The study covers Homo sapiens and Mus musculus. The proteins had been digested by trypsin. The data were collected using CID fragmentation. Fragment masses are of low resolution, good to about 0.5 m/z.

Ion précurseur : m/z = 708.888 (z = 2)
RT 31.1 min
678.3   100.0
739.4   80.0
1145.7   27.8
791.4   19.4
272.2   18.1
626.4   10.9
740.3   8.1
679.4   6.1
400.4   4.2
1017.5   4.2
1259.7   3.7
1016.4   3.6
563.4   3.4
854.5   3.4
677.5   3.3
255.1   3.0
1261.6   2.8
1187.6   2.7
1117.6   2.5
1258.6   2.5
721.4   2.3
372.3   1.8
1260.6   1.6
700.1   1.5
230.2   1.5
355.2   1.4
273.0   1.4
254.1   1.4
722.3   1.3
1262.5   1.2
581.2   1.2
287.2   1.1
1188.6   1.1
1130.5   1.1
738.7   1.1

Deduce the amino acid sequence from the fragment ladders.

Precursor (2+) at m/z 708.888: neutral mass 1415.761 Da.

y ladder, starting at 19.018 for water plus a proton, read from the C-terminus:
y2 272.2: +253.2 = maybe P + R; order not shown
y ion 626.4: +354.2 = a stretch that the mass alone does not identify
y ion 739.4: +113.0 = L/I
y ion 854.5: +115.1 = D
y ion 1017.5: +163.0 = Y
Subtracting the last y ion from MH+: 399.3 = maybe A + V, or G + L/I, after taking off the terminal +229.16; order not shown

b series from the N-terminal end, starting value H+ (1.007):
b1 287.2: +286.2 = G with the terminal +229.16
b2 400.4: +113.2 = L/I
b3 563.4: +163.0 = Y
b4 678.3: +114.9 = D
b5 791.4: +113.1 = L/I
b7 1016.4: +225.0 = maybe P + Q; order not shown
b8 1145.7: +129.3 = E
How far from the last b ion to MH+ minus water? 253.1 = maybe P + R; order not shown

Together the steps give (+229.16)-GLYDL{225.0}E{253.2}, with each open stretch written as its mass. I and L are not distinguished.

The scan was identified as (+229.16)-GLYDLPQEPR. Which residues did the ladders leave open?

PQ accounts for the 225.0 gap (calc. 225.111).
PR accounts for the 253.2 gap (calc. 253.154).
Peptide mass: 1415.761 Da (calculated).

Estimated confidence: 99%
Explained peaks: 272.2 = y2; 626.4 = y5; 739.4 = y6; 854.5 = y7; 1017.5 = y8; 287.2 = b1; 400.4 = b2; 563.4 = b3; 678.3 = b4; 791.4 = b5; 1016.4 = b7; 1145.7 = b8; 255.1 = y2-NH3; 721.4 = y6-H2O; 372.3 = a2; 1117.6 = a8; 679.4 = b4 iso1; 722.3 = y6-H2O iso1; 740.3 = y6 iso1